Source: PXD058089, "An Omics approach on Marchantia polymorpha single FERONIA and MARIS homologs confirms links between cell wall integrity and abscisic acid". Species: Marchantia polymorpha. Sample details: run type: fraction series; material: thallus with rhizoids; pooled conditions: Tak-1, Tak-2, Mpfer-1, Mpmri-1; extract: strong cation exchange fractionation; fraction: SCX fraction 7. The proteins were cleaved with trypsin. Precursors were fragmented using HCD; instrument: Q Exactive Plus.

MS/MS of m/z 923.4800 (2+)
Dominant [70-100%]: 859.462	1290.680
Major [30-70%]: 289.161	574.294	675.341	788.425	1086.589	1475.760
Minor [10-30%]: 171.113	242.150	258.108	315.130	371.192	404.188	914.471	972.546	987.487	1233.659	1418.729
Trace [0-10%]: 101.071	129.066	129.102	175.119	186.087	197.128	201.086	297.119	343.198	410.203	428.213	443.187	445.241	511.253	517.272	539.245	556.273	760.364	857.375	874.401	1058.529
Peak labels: 859.462: y9+, 1290.680: y13+, 675.341: y7+, 289.161: y3+, 788.425: y8+, 1086.589: y11+, 574.294: y6+, 1475.760: y15+, 972.546: y10+, 1233.659: y12+, 404.188: y4+, 242.150: b3+, 171.113: b2+, 371.192: b4+, 258.108: GAE internal, 315.130: EGQ internal, 1418.729: y14+, 914.471: p-H2O++, 987.487: b10+, 874.401: b9+, 175.119: y1+, 343.198: a4+, 556.273: b6+, 129.066: GA internal, 857.375: b9-NH3+, 201.086: AE internal, 1058.529: b11+, 297.119: EGQ-H2O internal, 101.071: Imm-Q, 539.245: b6-NH3+, 517.272: y5+, 186.087: GQ internal, 410.203: b5-H2O+, 760.364: b8+, 428.213: b5+
Ranking: {"IGAEGQGFNIALTGLDGGR": "confident"}
Monoisotopic mass: 1844.9381 Da | Precursor mass error: +4.0 ppm | Bond coverage: 16 of 18 | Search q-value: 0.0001 | From protein: Acyl-CoA dehydrogenase (AXG93_960s1360, A0A176VF98) | Location: 280-298 | Organism: Marchantia polymorpha | Precursor neutral mass: 1844.945 Da | Residues whose order the peaks leave open: I1-G2